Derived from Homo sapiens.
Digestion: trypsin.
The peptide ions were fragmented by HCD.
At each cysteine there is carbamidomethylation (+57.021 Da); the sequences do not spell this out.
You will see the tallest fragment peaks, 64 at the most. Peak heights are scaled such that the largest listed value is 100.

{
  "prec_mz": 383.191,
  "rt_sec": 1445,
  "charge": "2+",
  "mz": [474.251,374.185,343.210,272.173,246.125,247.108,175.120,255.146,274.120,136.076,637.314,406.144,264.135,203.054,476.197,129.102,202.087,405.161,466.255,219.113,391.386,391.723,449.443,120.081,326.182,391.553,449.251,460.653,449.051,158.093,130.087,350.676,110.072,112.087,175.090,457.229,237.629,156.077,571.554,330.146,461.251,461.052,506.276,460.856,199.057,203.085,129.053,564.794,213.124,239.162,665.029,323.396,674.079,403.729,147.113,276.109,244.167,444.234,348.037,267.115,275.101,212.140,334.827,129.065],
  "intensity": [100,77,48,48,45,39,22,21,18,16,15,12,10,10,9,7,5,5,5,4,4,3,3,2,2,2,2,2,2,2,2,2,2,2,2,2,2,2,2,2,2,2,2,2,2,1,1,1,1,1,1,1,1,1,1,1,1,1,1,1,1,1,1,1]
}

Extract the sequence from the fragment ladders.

The precursor at m/z 383.191, charge 2+, has a neutral mass of 764.367 Da.

The y series goes from the C-terminus, and its starting value is water plus a proton (19.018):
y1 175.120: +156.102 = R
y2 272.173: +97.053 = P
y3 343.210: +71.037 = A
y4 474.251: +131.041 = M
y5 637.314: +163.063 = Y
Step from the final y ion to the whole peptide (MH+): 128.06 = Q

Answer: the peptide is QYMAPR, with calculated mass 764.364 Da.

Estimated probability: 0.99
Fragment ions: y4 = 474.251, precursor-H2O^2+ = 374.185, y3 = 343.210, y2 = 272.173, y1 = 175.120, y2-NH3 = 255.146, b2-H2O = 274.120, Imm-Y = 136.076, y5 = 637.314, b3-NH3 = 406.144, a2 = 264.135, b4-H2O = 476.197, b3-H2O = 405.161, y3-NH3 = 326.182, y1-NH3 = 158.093, Imm-R-NH3 = 112.087, internal-MA-CO = 175.090, y4-NH3 = 457.229, y4^2+ = 237.629, internal-MA = 203.085, b2-NH3 = 275.101